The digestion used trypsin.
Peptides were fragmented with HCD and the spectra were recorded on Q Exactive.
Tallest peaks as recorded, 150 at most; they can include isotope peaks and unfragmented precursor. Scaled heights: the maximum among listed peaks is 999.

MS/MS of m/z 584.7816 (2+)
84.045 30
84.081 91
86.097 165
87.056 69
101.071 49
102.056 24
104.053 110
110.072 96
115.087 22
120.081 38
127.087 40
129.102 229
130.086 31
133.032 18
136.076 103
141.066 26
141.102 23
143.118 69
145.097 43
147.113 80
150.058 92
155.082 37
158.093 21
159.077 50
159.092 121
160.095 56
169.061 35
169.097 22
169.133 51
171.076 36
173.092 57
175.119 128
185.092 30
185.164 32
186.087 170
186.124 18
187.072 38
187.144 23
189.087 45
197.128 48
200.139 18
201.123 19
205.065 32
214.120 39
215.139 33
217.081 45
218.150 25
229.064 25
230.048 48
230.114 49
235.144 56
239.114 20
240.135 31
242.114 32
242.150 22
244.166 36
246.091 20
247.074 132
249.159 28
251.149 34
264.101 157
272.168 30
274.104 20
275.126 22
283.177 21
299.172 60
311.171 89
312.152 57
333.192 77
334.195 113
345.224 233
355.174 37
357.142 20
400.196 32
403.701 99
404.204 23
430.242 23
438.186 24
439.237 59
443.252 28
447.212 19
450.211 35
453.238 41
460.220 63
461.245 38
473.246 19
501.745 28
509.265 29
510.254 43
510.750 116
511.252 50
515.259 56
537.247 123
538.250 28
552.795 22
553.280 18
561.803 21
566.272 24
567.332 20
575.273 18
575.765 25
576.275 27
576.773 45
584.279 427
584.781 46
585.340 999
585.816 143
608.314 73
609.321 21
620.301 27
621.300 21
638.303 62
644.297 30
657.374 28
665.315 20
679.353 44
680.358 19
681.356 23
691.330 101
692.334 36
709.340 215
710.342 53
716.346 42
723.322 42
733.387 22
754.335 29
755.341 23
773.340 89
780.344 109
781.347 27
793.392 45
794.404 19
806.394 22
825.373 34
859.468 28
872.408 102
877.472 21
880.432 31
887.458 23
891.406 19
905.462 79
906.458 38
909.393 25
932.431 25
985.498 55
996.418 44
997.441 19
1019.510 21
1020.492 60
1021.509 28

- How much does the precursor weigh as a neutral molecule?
  Applying (m/z − 1.00728) × 2 yields 1167.549 Da.

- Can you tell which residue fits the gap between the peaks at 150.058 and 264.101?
  For a gap of 114.043, the match is asparagine (N), with residue mass 114.043.

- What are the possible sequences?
  VYHHTAPVNM 99%

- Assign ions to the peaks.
  709.340 [b6]; 264.101 [y2]; 247.074 [y2-NH3]; 104.053 [imm(M)]; 136.076 [imm(Y)]; 691.330 [b6-H2O]; 403.701 [b7 2+]; 110.072 [imm(H)]; 150.058 [y1]; 311.171 [int(PVN)]; 905.462 [b8]; 87.056 [imm(N)]; 460.220 [y4]; 638.303 [b5]; 235.144 [a2]; 710.342 [b6 13C]; 584.781 [prec 2+]; 510.254 [b9 2+]; 453.238 [b8 2+]; 906.458 [b8 13C]; 355.174 [b6 2+]; 692.334 [b6-H2O 13C]; 400.196 [b3]; 501.745 [b9-NH3 2+]; 576.275 [prec-NH3 2+]; 438.186 [int(YHH)]; 404.204 [b7 2+ 13C]; 887.458 [b8-H2O]; 806.394 [b7]; 877.472 [a8]; 1019.510 [b9]; 246.091 [y2-H2O]; 447.212 [int(HHTA)]

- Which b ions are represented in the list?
  b3, b5, b6, b7, b8 and b9.

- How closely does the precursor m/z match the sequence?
  By calculation the m/z is 584.7820, which means an error of -0.7 ppm.

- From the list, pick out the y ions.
  y1, y2 and y4.

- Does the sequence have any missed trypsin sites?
  Missed cleavages: none.